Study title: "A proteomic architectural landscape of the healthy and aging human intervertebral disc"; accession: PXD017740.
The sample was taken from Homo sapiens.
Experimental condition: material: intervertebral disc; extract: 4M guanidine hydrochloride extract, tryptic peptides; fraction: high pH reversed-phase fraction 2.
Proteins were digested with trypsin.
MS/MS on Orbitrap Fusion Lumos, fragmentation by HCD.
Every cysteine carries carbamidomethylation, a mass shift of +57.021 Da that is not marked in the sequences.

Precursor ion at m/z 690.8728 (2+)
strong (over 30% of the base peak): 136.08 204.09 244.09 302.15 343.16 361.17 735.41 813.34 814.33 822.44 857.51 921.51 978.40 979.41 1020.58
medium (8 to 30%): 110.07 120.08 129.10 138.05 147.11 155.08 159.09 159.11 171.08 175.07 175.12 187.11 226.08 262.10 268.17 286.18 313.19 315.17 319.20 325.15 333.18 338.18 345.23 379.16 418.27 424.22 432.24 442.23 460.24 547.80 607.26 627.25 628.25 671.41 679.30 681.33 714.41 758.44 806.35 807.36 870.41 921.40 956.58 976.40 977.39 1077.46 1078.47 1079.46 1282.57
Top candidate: SSSVVVSGLM(+15.99)VATK
P(correct): 99%
Next best: -
Mods: oxidation on M10
Theoretical neutral mass: 1379.7330 Da
Bond coverage: 9 of 13
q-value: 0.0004
Source protein: Fibronectin (FN1, P02751)
Protein's organism: Homo sapiens
Measured neutral mass: 1379.731 Da
Termini: one end was not made by the enzyme
Fragment ions: 147.11 y1, 319.20 y3, 418.27 y4, 735.41 y7, 822.44 y8, 921.51 y9, 1020.58 y10, 175.07 b2, 262.10 b3, 361.17 b4, 460.24 b5, 129.10 y1-H2O, 671.41 y7-CH4SO, 758.44 y8-CH4SO, 857.51 y9-CH4SO, 956.58 y10-CH4SO, 244.09 b3-H2O, 343.16 b4-H2O, 442.23 b5-H2O, 333.18 a4, 432.24 a5, 268.17 int(SVV-H2O), 286.18 int(SVV)